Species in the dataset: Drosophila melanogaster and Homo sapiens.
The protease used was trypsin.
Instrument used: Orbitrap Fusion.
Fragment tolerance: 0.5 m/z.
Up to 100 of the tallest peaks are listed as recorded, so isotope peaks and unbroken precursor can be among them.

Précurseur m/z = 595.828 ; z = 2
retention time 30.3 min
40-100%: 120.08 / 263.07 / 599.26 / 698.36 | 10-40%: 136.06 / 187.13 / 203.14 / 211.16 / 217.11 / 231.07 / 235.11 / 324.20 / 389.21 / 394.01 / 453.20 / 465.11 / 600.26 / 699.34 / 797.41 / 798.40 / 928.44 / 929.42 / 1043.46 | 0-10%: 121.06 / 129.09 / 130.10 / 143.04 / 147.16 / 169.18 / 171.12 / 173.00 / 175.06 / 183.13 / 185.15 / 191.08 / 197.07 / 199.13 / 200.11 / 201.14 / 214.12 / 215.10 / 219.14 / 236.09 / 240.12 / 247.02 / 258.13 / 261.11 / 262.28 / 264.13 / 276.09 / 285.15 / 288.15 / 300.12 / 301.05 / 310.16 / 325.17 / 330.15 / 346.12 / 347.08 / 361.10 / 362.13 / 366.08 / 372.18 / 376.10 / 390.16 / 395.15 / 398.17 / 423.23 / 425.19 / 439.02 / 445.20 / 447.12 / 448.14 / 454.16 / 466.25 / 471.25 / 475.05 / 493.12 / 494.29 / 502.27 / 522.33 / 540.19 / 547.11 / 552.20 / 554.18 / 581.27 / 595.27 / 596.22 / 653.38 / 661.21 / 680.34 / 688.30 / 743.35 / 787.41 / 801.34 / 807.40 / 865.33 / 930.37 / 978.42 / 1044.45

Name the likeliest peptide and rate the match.
#1 FDMVVPILEK, 99%

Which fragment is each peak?
129.09 → y1-H2O
147.16 → y1
235.11 → a2
263.07 → b2
276.09 → y2
366.08 → a3
376.10 → b3-H2O
389.21 → y3
390.16 → y3 13C
394.01 → b3
395.15 → b3 13C
465.11 → a4
475.05 → b4-H2O
493.12 → b4
494.29 → b4 13C
502.27 → y4
581.27 → y5-H2O
599.26 → y5
600.26 → y5 13C
680.34 → y6-H2O
698.36 → y6
699.34 → y6 13C
797.41 → y7
798.40 → y7 13C
928.44 → y8
929.42 → y8 13C
1043.46 → y9
1044.45 → b9